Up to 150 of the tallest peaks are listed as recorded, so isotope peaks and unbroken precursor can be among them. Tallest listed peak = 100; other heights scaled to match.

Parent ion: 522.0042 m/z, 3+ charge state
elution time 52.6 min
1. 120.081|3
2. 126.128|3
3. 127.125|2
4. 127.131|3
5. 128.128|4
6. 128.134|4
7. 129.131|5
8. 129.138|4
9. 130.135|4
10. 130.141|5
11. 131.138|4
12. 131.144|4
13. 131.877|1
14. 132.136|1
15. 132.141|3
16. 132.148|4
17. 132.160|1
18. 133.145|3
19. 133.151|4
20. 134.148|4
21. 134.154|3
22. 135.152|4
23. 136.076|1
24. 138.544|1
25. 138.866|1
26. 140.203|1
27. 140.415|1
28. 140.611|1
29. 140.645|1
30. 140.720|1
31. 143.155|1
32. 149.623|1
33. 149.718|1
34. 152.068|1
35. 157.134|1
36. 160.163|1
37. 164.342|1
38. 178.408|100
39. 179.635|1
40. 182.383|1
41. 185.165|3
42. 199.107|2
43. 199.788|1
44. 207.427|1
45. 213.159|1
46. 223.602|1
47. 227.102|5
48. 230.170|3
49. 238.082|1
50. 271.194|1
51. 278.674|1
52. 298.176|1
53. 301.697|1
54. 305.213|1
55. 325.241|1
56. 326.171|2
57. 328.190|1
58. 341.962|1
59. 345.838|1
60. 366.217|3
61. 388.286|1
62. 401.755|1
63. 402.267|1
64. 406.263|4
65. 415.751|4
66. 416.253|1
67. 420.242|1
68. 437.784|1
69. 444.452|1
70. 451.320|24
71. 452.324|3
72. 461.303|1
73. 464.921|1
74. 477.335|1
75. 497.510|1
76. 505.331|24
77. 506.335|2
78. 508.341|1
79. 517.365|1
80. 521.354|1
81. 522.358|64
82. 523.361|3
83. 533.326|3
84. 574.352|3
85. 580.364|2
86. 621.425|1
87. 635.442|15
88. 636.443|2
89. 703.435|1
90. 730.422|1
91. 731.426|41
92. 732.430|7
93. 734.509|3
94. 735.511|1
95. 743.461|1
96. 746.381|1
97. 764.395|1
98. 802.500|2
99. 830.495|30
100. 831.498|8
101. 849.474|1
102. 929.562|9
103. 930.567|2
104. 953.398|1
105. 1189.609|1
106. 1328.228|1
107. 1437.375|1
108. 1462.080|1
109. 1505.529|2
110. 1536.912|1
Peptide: [TMTpro]-TVPEVVLAK[TMTpro] (prob. 99%)
PTMs: a TMTpro tag on the N-terminus and a TMTpro tag on K9 | Formula: C60[13C]14H128N12[15N]4O19 | Calculated monoisotopic mass: 1562.9893 Da | Error: +1.0 ppm | Share of listed intensity explained: 52% | Bonds covered: 6 of 8 | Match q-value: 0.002 | Taxon: Homo sapiens | Measured neutral mass: 1562.991 Da | Order not shown by the fragments: P3-E4, L7-A8
Explained peaks: tag reporter = 126.128, tag reporter = 127.125, tag reporter = 127.131, tag reporter = 128.128, tag reporter = 128.134, tag reporter = 129.131, tag reporter = 129.138, tag reporter = 130.135, tag reporter = 130.141, tag reporter = 131.138, tag reporter = 131.144, tag reporter = 132.136, tag reporter = 132.141, tag reporter = 132.148, tag reporter = 133.145, tag reporter = 133.151, tag reporter = 134.148, tag reporter = 134.154, tag reporter = 135.152, VL-CO internal = 185.165, PE-CO internal = 199.107, VL internal = 213.159, PE internal = 227.102, whole tag = 305.213, VPE internal = 326.171, EVV internal = 328.190, b1 = 406.263, y1 = 451.320, y1 iso1 = 452.324, a2 = 477.335, b2 = 505.331, b2 iso1 = 506.335, y3 = 635.442, y3 iso1 = 636.443, a4 = 703.435, b4 = 731.426, b4 iso1 = 732.430, y4 = 734.509, y4 iso1 = 735.511, a5 = 802.500, b5 = 830.495, b5 iso1 = 831.498, b6 = 929.562, b6 iso1 = 930.567

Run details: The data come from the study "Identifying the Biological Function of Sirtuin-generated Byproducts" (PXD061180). Organism of origin: Homo sapiens. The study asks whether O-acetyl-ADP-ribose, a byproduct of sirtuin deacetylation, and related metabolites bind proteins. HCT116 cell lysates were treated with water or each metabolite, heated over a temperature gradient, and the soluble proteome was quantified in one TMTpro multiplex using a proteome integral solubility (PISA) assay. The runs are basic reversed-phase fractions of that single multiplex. Conditions of this sample: strain: HCT116; material: cell lysate; extract: soluble fraction after 48-58 °C heat gradient; multiplexed treatments: water control, O-acetyl-ADP-ribose, ADP-ribose, nicotinamide, NAD, AMP (1 mM each). Proteins were subjected to digestion with trypsin. Run on Orbitrap Fusion Lumos, fragmented with HCD.